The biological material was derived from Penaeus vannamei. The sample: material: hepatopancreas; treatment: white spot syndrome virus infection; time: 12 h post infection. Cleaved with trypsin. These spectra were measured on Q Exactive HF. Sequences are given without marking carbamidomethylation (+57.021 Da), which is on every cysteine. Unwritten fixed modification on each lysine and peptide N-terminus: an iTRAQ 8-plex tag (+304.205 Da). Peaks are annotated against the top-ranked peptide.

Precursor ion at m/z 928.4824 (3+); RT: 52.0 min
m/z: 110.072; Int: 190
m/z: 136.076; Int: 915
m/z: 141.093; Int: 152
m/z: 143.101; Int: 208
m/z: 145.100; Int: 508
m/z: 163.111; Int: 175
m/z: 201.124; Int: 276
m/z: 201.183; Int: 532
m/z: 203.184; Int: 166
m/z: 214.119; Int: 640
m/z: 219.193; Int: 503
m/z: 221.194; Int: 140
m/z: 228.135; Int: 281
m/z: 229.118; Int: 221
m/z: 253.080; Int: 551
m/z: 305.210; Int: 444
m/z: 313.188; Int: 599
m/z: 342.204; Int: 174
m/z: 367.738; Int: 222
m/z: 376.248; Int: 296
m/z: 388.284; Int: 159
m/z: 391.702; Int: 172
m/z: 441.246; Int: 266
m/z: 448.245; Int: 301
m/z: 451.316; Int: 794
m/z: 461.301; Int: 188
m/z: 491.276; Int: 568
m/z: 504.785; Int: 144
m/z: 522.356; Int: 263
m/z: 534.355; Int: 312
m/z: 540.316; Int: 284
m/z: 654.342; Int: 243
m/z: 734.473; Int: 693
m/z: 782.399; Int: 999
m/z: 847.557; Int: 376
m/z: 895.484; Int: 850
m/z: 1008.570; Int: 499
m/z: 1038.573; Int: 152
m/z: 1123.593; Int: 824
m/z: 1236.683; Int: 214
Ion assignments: 136.076 [imm. Y] | 305.210 [whole tag] | 342.204 [int LID] | 376.248 [b(1)] | 491.276 [b(2)] | 654.342 [b(3)] | 782.399 [b(4)] | 895.484 [b(5)] | 1008.570 [b(6)] | 1123.593 [b(7)] | 1236.683 [b(8)]
Potential peptides:
- ADYQLIDISDDGYLSLMKD [strong, 90%]
Modifications: only the fixed ones | Formula: C109[13C]14H195N27[15N]2O41S | Error: +2.1 ppm | Share of listed intensity explained: 39% | Cleavages seen: 8 of 18 | Cleavage: one end was not made by the enzyme | Order not fixed by the main ion series: S9-D19